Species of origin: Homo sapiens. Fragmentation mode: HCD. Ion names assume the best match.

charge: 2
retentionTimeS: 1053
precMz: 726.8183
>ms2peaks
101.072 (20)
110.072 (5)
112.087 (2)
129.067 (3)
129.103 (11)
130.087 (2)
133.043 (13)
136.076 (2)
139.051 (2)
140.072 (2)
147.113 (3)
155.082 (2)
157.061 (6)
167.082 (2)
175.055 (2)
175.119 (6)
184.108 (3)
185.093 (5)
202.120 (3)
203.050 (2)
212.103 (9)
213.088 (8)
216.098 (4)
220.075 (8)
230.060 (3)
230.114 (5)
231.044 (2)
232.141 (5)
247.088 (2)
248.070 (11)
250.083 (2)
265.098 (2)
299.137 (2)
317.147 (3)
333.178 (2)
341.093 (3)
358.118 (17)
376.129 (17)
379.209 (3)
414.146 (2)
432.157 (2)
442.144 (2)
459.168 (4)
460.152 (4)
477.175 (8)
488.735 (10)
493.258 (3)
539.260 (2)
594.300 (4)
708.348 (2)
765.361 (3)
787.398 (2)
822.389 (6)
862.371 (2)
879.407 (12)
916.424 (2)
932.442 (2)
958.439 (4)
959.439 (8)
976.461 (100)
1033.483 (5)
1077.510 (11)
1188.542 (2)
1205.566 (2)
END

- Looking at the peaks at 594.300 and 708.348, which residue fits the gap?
  The peaks are 114.048 apart, matching asparagine (N) with residue mass 114.043.

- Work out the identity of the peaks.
  101.072 -> immonium Q | 112.087 -> immonium R-17 | 133.043 -> a1 | 155.082 -> internal-PG | 175.119 -> y1 | 202.120 -> internal-QT-28 | 212.103 -> internal-PGG | 216.098 -> internal-SQ | 220.075 -> a2 | 230.060 -> b2-18 | 230.114 -> internal-QT | 232.141 -> y2 | 248.070 -> b2 | 299.137 -> internal-SQT-18 | 317.147 -> internal-SQT | 358.118 -> b3-18 | 376.129 -> b3 | 379.209 -> y3 | 459.168 -> b4-18 | 460.152 -> b4-17 | 477.175 -> b4 | 488.735 -> y10^2 | 493.258 -> y4 | 539.260 -> y11^2 | 594.300 -> y5 | 708.348 -> y6 | 765.361 -> y7 | 822.389 -> y8 | 879.407 -> y9 | 958.439 -> y10-18 | 959.439 -> y10-17 | 976.461 -> y10 | 1077.510 -> y11 | 1188.542 -> y12-17 | 1205.566 -> y12

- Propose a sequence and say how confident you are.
  C(cam)SQTPGGGNTNFGR
Confidence: high, 99%

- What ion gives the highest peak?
  m/z 976.461 is y10: the last 10 residues (PGGGNTNFGR), charge 1+.